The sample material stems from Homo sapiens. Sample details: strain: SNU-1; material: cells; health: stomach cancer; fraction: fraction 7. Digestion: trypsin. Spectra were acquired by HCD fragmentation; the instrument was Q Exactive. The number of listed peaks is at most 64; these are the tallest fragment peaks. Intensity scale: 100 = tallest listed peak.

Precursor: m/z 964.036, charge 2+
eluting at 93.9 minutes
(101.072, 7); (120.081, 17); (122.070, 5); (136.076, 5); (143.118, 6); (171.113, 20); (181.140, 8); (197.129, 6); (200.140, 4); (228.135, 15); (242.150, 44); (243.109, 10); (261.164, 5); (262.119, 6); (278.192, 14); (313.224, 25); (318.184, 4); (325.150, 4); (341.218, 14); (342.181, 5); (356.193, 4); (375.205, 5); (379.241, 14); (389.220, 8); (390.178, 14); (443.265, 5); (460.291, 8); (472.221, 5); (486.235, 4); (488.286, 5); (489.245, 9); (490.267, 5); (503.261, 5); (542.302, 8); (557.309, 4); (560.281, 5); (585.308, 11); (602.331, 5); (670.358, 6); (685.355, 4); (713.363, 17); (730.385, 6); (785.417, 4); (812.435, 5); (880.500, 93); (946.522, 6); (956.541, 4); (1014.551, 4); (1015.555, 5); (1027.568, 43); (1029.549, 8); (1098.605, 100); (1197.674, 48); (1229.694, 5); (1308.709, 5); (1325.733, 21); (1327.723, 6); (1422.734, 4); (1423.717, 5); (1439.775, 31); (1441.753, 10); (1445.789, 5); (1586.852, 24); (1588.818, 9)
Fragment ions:
181.14  y1 +R[Label:13C(6)]
278.19  y2 +P
379.24  y3 +T
542.30  y4 +Y
670.36  y5 +Q
880.50  y7 +PL
1027.57  y8 +F
1098.61  y9 +A
1197.67  y10 +V
1325.73  y11 +Q
1439.78  y12 +N
1586.85  y13 +F
171.11  b2 +LG
242.15  b3 +A
341.22  b4 +V
488.29  b5 +F
602.33  b6 +N
730.39  b7 +Q
261.16  y2-NH3
1308.71  y11-NH3
785.42  y13-NH3++
585.31  b6-NH3
713.36  b7-NH3
812.44  b8-NH3
1029.55  b10-H2O
143.12  a2
313.22  a4
460.29  a5
200.14  int(QV-CO)
228.14  int(QV)
243.11  int(NQ)
262.12  int(FN)
318.18  int(AVF)
375.21  int(GAVF)
390.18  int(FNQ)
489.25  int(VFNQ)
101.07  immonium Q
120.08  immonium F
136.08  immonium Y
Match: LGAVFNQVAFPLQYTPR[Label:13C(6)] 99%
Modifications: a heavy SILAC label on R17; Elemental formula: C85[13C]6H137N23O23; Monoisotopic mass: 1926.0459 Da; Matched intensity: 84%; Cleavages seen: 14 of 16; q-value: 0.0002; From protein: Splicing factor 3B subunit 3 (SF3B3, Q15393); Protein positions: 770-786; Organism: Homo sapiens; Precursor neutral mass: 1926.057 Da